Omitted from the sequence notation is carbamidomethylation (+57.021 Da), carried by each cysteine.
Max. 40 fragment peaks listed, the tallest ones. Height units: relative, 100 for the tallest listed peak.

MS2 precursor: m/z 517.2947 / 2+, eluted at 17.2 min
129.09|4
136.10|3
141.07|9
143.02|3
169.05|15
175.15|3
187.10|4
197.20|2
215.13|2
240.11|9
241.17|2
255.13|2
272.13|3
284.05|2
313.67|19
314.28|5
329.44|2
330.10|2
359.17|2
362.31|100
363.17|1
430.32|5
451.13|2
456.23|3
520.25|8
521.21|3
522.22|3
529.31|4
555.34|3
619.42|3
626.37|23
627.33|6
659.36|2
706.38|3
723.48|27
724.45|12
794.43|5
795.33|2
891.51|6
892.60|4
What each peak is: {"b2+": 143.02, "y1+": 175.15, "b3+": 240.11, "y2+": 272.13, "y6++": 313.67, "y3+": 359.17, "y7++": 362.31, "y4+": 430.32, "y5+": 529.31, "y6+": 626.37, "y6+ isotope": 627.33, "y7-NH3+": 706.38, "y7+": 723.48, "y7+ isotope": 724.45, "y8+": 794.43, "y8+ isotope": 795.33, "y9+": 891.51, "y9+ isotope": 892.60}
Call: AAPAPPVASPR [confident, 99%]
PTMs: none; Elemental formula: C46H76N14O13; Calculated monoisotopic mass: 1032.5716 Da; Error: +3.1 ppm; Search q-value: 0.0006; Measured neutral mass: 1032.575 Da; Order not shown by the fragments: none

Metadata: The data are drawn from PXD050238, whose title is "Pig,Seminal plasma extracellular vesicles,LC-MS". The analysed material came from Sus scrofa domesticus. Recorded for this sample: strain: Yorkshire; material: seminal plasma extracellular vesicles; extract: ultracentrifugation-isolated vesicles, urea lysis, FASP trypsin digest. Enzyme: trypsin. Fragment spectra were generated by HCD and measured on Orbitrap Fusion. Fragment masses are of low resolution, good to about 0.5 m/z.